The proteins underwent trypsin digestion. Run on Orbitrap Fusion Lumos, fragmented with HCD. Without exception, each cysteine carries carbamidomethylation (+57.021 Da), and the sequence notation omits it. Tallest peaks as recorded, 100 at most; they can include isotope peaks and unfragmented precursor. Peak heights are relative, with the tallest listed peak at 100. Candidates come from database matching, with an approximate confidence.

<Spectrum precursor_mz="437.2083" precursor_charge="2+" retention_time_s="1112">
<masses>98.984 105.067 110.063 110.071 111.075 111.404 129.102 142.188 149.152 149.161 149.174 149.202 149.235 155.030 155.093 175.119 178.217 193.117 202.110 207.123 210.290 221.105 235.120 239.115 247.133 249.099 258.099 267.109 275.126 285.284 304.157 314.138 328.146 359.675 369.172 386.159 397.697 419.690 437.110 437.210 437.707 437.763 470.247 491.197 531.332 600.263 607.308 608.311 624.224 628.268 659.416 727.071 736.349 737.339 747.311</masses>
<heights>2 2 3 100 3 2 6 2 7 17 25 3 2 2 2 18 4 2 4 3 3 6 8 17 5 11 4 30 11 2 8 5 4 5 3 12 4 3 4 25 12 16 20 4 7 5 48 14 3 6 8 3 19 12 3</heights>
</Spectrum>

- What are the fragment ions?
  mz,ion
175.12,y(1)
470.25,y(4)
607.31,y(5)
304.16,y(5)(2+)
736.35,y(6)
267.11,b(2)
359.68,y(6)-H2O(2+)
249.10,b(2)-H2O
386.16,b(3)-H2O
239.12,a(2)
437.21,prec(2+)
110.07,H immonium
111.08,H immonium+i
608.31,y(5)+i

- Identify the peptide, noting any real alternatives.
  HEHGTHR (0.95)

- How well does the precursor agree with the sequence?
  The expected m/z is 437.2073, making the error +2.2 ppm.